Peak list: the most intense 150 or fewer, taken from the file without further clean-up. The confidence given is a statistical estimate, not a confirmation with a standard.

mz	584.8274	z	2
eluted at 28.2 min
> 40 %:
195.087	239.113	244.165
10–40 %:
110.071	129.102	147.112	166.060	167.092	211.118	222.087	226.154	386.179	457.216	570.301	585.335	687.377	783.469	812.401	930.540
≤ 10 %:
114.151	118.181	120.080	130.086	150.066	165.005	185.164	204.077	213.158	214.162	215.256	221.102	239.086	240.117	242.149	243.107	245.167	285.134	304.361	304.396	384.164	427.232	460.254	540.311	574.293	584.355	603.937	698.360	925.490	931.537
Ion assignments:
y1 +K	147.112
y2 +P	244.165
y7	783.469
y8 +F	930.540
b2 +TH	239.113
b3 +F	386.179
b4 +A	457.216
b5 +L	570.301
b6 +Q	698.360
b7 +N	812.401
b8 +I	925.490
y1-H2O	129.102
y1-NH3	130.086
y2-H2O	226.154
b2-H2O	221.102
a2	211.118
internal LQ	242.149
internal QN	243.107
internal HF	285.134
internal ALQN	427.232
internal FALQ	460.254
immonium H	110.071
immonium F	120.080
b2 M+1	240.117
y2 M+1	245.167
y8 M+1	931.537
Best match: THFALQNIPK
Assignment confidence: 0.99
Chemical formula: C54H85N15O14
Monoisotopic mass: 1167.6400 Da
Cleavages seen: 8 of 9
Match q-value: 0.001
From protein: PCI domain-containing protein (PCOR1329_LOCUS64424, A0ABN9W960)
Residues: 96-105
Observed mass: 1167.640 Da

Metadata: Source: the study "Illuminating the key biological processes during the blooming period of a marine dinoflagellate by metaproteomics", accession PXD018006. The analysed material came from Prorocentrum donghaiense. Experimental condition: material: cells (field phytoplankton); setting: coastal sea, dinoflagellate bloom area; extract: tryptic peptides, high-pH reversed-phase fraction. Enzyme used for proteolysis: trypsin. MS2 spectra: HCD, acquired on Q Exactive HF.